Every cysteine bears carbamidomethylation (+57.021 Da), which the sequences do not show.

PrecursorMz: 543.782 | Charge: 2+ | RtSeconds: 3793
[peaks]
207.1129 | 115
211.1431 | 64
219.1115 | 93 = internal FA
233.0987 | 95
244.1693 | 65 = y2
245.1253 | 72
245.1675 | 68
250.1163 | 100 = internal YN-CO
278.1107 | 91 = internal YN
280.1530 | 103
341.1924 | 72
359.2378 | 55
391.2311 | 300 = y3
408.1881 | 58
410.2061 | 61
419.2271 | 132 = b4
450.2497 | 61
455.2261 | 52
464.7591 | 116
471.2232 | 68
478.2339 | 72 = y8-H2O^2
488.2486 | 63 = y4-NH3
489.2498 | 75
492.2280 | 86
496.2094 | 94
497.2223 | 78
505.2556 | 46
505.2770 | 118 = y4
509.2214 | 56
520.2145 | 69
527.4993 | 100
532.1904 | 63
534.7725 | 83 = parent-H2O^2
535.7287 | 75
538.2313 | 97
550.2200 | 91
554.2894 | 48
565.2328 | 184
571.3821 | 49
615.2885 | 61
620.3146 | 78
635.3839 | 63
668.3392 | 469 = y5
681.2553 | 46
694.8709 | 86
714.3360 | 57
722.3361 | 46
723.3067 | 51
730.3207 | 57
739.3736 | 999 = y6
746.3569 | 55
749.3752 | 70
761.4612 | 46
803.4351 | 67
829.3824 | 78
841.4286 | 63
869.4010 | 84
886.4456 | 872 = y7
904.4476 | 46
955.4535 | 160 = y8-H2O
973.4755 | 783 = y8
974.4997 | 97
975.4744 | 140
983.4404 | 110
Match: ISFAYNFPK (confidence 0.99)
Theoretical neutral mass: 1085.5546 Da | Backbone bonds with an ion: 7 of 8 | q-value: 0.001 | Observed mass: 1085.549 Da | Cleavage: one end was not made by the enzyme | Order not fixed by the main ion series: P8-K9

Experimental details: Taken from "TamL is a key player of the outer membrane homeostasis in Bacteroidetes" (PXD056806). Sample origin: Flavobacterium johnsoniae. Sample conditions: medium: CYE medium. Digest: trypsin. Data acquired on timsTOF Pro.